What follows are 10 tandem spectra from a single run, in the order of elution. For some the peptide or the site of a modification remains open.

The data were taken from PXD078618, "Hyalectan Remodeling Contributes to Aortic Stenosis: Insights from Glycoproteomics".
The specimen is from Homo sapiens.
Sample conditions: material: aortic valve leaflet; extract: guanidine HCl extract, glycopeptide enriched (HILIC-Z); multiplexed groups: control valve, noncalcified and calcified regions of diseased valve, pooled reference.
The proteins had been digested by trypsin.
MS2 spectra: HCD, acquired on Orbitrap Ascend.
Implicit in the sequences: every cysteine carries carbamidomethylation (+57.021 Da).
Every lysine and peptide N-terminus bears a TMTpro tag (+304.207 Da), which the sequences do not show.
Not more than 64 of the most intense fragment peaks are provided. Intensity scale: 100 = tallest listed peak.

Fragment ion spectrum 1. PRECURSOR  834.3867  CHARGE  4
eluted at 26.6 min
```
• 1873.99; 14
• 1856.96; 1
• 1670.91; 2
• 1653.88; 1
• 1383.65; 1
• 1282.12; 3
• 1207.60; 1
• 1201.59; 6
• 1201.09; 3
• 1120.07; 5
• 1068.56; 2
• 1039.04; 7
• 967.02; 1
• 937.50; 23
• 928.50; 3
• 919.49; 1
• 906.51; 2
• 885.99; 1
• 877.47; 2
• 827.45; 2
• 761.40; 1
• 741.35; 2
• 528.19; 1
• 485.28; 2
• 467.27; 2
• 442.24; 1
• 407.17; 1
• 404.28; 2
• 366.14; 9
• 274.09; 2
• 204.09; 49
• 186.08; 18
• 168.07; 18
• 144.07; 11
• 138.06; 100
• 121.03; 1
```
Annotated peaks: no assignments
Ranked matches: no peptide assigned

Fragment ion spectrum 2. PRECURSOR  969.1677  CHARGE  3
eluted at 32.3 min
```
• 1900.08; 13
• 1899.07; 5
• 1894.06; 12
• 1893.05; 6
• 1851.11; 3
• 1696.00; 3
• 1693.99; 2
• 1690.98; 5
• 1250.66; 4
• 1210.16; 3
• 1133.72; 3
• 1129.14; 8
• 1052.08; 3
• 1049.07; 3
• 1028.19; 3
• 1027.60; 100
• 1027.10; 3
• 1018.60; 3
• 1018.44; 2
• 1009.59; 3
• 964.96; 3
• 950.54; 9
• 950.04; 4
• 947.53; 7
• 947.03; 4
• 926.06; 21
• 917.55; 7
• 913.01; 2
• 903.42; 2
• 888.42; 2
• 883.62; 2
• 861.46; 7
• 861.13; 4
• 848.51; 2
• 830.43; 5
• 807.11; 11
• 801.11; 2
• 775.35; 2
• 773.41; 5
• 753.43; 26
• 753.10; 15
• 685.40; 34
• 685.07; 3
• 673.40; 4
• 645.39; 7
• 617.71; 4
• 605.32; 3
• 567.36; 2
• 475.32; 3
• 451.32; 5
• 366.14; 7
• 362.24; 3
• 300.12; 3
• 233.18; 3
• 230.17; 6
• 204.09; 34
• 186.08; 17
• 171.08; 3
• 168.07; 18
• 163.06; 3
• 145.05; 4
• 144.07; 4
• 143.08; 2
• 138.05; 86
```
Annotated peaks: 451.32 y1 +K, 883.62 y2 +K, 1133.72 y4 +SY, 567.36 y4++, 362.24 b1 +G, 475.32 b2 +I, 138.05 oxonium HexNAc fragment, 144.07 oxonium HexNAc fragment, 168.07 oxonium HexNAc-2H2O, 186.08 oxonium HexNAc-H2O, 204.09 oxonium HexNAc, 366.14 oxonium HexHexNAc, 617.71 Y0+++, 685.40 Y1+++, 753.10 Y2+++, 807.11 Y3+++, 861.13 Y4+++, 926.06 Y0++, 1027.60 Y1++, 1129.14 Y2++, 1210.16 Y3++, 1851.11 Y0, 753.43 Y2+++ isotope, 861.46 Y4+++ isotope
Ranked matches:
#1 GIN(+1054.37)ESYKK 0.90

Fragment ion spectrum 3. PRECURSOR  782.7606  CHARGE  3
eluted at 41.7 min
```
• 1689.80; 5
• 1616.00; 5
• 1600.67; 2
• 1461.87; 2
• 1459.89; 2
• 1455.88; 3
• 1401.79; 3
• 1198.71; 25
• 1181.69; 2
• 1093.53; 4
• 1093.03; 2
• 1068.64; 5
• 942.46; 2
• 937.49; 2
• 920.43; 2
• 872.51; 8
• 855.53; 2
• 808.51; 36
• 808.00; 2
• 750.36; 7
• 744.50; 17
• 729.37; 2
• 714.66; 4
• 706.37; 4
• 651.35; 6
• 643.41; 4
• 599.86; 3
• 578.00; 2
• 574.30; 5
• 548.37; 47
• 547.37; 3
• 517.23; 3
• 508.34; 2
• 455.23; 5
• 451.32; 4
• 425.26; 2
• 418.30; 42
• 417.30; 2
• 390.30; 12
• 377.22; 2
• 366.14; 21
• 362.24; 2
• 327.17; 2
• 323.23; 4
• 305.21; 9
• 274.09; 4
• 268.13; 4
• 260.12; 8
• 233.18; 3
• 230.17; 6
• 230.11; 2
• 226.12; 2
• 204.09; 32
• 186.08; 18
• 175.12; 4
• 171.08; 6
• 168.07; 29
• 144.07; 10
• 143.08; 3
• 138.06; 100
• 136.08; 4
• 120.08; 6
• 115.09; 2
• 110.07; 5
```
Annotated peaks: 451.32 y1 +K, 548.37 y2 +P, 744.50 y4 +PV, 1198.71 y8, 599.86 y8++, 418.30 b1 +I, 643.41 b3 +PQ, 872.51 b5 +TQ, 1068.64 b7 +PV, 855.53 y5-NH3, 1181.69 y8-NH3, 390.30 a1, 138.06 oxonium HexNAc fragment, 144.07 oxonium HexNAc fragment, 168.07 oxonium HexNAc-2H2O, 186.08 oxonium HexNAc-H2O, 204.09 oxonium HexNAc, 366.14 oxonium HexHexNAc, 808.51 Y0++, 1616.00 Y0, 226.12 int. PQ, 230.11 int. QT, 327.17 int. PQT, 455.23 int. PQTQ, 651.35 int. PQTQPV, 305.21 tag ion
Ranked matches:
#1 IPQT(+730.26)QPVPK 0.90

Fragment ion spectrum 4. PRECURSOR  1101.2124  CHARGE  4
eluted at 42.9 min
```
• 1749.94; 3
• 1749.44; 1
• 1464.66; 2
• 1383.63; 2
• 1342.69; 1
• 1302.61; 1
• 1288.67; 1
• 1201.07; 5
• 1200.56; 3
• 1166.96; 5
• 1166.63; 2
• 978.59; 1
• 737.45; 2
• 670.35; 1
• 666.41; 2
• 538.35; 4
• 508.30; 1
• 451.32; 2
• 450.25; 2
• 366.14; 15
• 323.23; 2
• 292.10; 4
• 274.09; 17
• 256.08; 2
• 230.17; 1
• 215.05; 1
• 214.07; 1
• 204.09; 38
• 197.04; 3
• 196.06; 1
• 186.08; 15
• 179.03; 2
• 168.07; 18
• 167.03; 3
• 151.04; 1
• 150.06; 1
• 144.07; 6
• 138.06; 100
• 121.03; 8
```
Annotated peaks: no assignments
Ranked matches: no confident match

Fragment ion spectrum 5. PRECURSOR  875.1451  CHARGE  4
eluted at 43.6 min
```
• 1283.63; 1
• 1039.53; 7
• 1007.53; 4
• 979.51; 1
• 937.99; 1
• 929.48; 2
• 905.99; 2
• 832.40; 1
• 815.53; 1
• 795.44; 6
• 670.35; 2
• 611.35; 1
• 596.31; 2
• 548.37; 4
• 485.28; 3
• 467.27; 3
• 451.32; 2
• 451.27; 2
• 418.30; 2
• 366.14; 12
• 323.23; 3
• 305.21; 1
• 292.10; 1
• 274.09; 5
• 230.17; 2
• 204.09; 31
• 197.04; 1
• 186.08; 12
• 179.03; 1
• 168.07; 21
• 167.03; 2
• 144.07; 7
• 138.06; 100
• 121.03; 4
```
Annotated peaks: 451.32 y1 +K, 611.35 y2 +C, 795.44 y4 +PS, 418.30 b1 +L, 138.06 oxonium HexNAc fragment, 144.07 oxonium HexNAc fragment, 168.07 oxonium HexNAc-2H2O, 186.08 oxonium HexNAc-H2O, 204.09 oxonium HexNAc, 366.14 oxonium HexHexNAc, 937.99 Y0++, 1039.53 Y1++, 305.21 tag ion
Ranked matches:
#1 LGNWSAM(+15.99)PSCK plus an N-glycan near 1623 Da; its composition is open 0.90

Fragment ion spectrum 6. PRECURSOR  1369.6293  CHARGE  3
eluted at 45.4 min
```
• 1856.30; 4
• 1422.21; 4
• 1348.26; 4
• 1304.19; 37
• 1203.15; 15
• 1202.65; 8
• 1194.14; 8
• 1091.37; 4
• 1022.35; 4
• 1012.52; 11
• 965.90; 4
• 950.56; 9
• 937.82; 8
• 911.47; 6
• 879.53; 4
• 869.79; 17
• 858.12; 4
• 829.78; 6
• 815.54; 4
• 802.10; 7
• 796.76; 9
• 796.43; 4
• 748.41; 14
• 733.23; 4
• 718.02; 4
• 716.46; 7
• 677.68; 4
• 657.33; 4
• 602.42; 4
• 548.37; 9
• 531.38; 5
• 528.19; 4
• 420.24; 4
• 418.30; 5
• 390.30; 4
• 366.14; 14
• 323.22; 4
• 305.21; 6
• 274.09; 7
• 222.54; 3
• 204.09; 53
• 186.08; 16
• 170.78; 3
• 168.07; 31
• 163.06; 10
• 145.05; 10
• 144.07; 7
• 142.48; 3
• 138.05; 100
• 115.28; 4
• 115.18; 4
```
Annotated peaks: 748.41 y3 +HCK, 911.47 y4 +Y, 1012.52 y5 +T, 418.30 b1 +L, 531.38 b2 +L, 602.42 b3 +A, 716.46 b4 +N, 879.53 b5 +Y, 950.56 b6 +A, 390.30 a1, 138.05 oxonium HexNAc fragment, 144.07 oxonium HexNAc fragment, 168.07 oxonium HexNAc-2H2O, 186.08 oxonium HexNAc-H2O, 204.09 oxonium HexNAc, 366.14 oxonium HexHexNAc, 528.19 oxonium Hex2HexNAc, 802.10 Y0+++, 869.79 Y1+++, 1202.65 Y0++, 1304.19 Y1++, 305.21 tag ion, 1203.15 Y0++ isotope
Ranked matches:
#1 LLANYASQN(+1702.58)ITYHCK 0.90

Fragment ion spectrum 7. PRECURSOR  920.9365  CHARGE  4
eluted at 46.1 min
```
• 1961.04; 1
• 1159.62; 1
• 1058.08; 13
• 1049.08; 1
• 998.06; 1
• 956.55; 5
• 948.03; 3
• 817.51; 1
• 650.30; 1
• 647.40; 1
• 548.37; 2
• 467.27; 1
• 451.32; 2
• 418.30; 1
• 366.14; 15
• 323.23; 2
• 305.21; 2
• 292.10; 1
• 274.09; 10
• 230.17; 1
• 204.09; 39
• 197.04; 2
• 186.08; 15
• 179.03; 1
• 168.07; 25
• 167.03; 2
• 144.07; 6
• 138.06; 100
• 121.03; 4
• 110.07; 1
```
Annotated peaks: 451.32 y1 +K, 418.30 b1 +L, 647.40 b3 +TQ, 817.51 b5 +GI, 138.06 oxonium HexNAc fragment, 144.07 oxonium HexNAc fragment, 168.07 oxonium HexNAc-2H2O, 186.08 oxonium HexNAc-H2O, 204.09 oxonium HexNAc, 366.14 oxonium HexHexNAc, 956.55 Y0++, 1058.08 Y1++, 1159.62 Y2++, 305.21 tag ion
Ranked matches:
#1 LTQGICLEQNK with an N-glycan of about 1769 Da, composition not settled 0.90

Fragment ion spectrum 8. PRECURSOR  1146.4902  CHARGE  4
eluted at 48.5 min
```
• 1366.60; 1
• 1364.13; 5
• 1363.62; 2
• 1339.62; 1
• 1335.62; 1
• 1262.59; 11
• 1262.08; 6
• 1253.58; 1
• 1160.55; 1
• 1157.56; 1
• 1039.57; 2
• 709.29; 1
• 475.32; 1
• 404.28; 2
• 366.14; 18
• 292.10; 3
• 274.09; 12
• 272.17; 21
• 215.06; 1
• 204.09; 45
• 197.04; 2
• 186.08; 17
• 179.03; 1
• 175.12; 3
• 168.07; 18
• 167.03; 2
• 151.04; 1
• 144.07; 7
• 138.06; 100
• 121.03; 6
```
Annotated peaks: 175.12 y1 +R, 272.17 y2 +P, 1366.60 y11, 404.28 b1 +V, 475.32 b2 +A, 138.06 oxonium HexNAc fragment, 144.07 oxonium HexNAc fragment, 168.07 oxonium HexNAc-2H2O, 186.08 oxonium HexNAc-H2O, 204.09 oxonium HexNAc, 274.09 oxonium NeuAc-H2O, 292.10 oxonium NeuAc, 366.14 oxonium HexHexNAc, 1160.55 Y0++, 1262.08 Y1++, 1363.62 Y2++, 1262.59 Y1++ isotope, 1364.13 Y2++ isotope
Ranked matches:
#1 VAYSNDSANWTEYQDPR with an N-glycan of about 2263 Da, composition not settled 0.90

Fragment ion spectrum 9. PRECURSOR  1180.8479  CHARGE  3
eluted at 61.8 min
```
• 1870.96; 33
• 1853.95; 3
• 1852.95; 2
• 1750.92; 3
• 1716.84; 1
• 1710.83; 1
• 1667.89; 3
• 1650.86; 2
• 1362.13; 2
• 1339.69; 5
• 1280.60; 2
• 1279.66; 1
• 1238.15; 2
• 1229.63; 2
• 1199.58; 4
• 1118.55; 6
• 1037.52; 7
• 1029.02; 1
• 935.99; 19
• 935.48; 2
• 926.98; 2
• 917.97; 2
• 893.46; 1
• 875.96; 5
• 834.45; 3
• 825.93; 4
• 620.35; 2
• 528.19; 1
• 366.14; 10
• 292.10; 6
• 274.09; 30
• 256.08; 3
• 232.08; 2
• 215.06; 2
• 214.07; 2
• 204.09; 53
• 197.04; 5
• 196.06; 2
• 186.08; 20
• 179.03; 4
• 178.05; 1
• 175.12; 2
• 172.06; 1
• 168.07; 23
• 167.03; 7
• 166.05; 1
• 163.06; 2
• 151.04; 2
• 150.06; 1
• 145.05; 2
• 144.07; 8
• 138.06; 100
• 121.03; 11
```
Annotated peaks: 175.12 y1 +R, 620.35 y5, 935.48 y7 +WE, 1118.55 y9-NH3, 138.06 oxonium HexNAc fragment, 144.07 oxonium HexNAc fragment, 168.07 oxonium HexNAc-2H2O, 186.08 oxonium HexNAc-H2O, 204.09 oxonium HexNAc, 274.09 oxonium NeuAc-H2O, 292.10 oxonium NeuAc, 366.14 oxonium HexHexNAc, 528.19 oxonium Hex2HexNAc, 834.45 Y0++, 935.99 Y1++, 1037.52 Y2++, 1199.58 Y4++, 1280.60 Y5++, 1667.89 Y0, 1870.96 Y1
Ranked matches:
#1 N(+1872.65)NTVWEFANIR 0.90

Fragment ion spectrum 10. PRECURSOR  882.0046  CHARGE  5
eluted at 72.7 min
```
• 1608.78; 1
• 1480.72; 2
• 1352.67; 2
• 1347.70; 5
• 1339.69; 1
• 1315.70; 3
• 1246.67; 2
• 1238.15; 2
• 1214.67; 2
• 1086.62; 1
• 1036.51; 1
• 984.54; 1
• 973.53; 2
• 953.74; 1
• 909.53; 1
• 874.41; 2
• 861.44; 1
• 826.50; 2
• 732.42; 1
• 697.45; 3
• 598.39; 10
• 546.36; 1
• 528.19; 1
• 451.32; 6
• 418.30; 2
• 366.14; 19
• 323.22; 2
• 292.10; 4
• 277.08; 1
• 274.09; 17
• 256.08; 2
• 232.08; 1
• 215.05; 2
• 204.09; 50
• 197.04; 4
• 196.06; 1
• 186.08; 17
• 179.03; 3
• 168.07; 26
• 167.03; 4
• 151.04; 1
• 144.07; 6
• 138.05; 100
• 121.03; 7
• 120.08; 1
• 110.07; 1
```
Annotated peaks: no assignments
Ranked matches: unassigned